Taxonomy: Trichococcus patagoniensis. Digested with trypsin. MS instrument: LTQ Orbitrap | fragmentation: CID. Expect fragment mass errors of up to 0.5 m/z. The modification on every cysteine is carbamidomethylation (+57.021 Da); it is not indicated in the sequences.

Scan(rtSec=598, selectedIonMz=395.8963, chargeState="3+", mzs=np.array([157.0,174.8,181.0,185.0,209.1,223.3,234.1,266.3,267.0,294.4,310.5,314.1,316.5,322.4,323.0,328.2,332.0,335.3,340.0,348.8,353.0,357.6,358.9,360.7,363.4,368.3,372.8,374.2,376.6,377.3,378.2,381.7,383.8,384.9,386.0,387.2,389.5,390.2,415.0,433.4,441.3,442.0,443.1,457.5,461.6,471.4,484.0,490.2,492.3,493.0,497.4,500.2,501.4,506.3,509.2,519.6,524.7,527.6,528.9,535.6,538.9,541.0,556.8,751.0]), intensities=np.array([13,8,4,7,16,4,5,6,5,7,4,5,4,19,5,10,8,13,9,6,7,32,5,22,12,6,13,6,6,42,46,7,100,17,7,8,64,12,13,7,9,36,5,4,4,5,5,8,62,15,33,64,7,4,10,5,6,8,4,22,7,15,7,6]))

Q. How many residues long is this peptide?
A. The peptide has 10 residues.

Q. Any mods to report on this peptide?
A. No modification to report.

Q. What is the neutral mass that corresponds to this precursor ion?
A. 1184.667 Da, found by subtracting 1.00728 from the m/z and multiplying the difference by 3.

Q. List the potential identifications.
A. DSTNVIKRPR, secure, 99%

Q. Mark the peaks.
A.
mz,ion
157.0,y1-H2O
335.3,y5++
357.6,y9+++
442.0,y7++
492.3,y8++
497.4,b9-H2O++
506.3,b9++
535.6,y9++

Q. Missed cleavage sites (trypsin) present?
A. 1 missed, following K7.

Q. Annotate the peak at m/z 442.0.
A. Peak m/z 442.0 -> y7++: the last 7 residues (NVIKRPR), charge 2+.

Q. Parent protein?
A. Large ribosomal subunit assembly factor BipA (bipA, A0A2T5IRC9), residues 556 to 565.